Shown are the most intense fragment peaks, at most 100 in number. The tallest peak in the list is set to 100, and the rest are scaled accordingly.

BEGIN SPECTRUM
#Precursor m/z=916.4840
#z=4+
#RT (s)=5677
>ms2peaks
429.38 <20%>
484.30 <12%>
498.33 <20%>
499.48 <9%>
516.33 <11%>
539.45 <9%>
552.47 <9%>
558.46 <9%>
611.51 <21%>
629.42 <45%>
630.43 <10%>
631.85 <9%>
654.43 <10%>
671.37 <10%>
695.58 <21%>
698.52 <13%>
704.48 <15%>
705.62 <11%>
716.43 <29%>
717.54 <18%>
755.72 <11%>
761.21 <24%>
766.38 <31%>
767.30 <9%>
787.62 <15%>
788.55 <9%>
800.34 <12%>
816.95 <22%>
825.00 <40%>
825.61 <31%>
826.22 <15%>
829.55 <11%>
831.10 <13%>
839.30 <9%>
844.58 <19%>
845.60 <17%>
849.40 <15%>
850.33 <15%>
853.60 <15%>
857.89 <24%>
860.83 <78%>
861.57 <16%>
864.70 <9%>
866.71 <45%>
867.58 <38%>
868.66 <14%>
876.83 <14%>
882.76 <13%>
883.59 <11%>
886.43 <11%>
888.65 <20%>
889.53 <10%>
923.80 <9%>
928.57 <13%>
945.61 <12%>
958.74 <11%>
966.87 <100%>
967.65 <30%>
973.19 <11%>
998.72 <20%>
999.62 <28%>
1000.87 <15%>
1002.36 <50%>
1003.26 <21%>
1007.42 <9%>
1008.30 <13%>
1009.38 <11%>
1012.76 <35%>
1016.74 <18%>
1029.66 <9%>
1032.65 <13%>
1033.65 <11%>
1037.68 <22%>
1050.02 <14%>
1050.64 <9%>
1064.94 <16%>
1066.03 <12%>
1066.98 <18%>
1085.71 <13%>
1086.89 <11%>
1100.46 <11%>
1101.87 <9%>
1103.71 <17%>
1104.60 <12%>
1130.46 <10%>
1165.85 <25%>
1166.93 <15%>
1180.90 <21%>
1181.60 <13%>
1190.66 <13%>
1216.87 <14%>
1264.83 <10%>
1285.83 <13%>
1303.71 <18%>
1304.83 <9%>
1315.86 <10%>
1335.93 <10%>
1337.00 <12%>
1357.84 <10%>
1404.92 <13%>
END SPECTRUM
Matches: {"SLEDALSQTAC(pam)ITQQAIVAQNAAVQAVTAHANILK": "highly likely, 85%", "something else": "less likely, 15%"}
Calculated monoisotopic mass: 3661.9098 Da; Explained intensity: 43%; Bonds covered: 20 of 34; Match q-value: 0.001; Precursor neutral mass: 3661.907 Da; Order taken from the database: S1-A5, A10-C11, I17-V18, Q20-A22, A26-V27, A31-K35
Annotation: y19++ 966.87 | y17++ 860.83 | y20++ 1002.36 | b16++ 866.71 | b6+ 629.42 | y16++ 825.00 | y8+ 867.58 | y7+ 766.38 | b7+ 716.43 | y11+ 1165.85 | y10+ 1037.68 | y23++ 1180.90 | y6+ 695.58 | b5-H2O+ 498.33 | b8+ 844.58 | b12+ 1303.71 | y11+ 13C 1166.93 | y8+ 13C 868.66 | b11+ 1190.66 | b19++ 1008.30 | b9+ 945.61 | b5+ 516.33 | y12+ 1264.83 | y13+ 1335.93 | y22++ 1130.46 | b6+ 13C 630.43 | b12+ 13C 1304.83 | y7+ 13C 767.30 | b5-H2O+ 13C 499.48 | y5+ 558.46

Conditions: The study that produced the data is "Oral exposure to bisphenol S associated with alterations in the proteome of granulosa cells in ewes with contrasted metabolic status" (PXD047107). Origin (species): Ovis aries. Sample details: strain: Ile-de-France; material: granulosa cells from preovulatory follicles; fraction: gel band 1. Cleavage enzyme: trypsin. MS used: LTQ Orbitrap Velos. Fragment masses are of low resolution, good to about 0.5 m/z.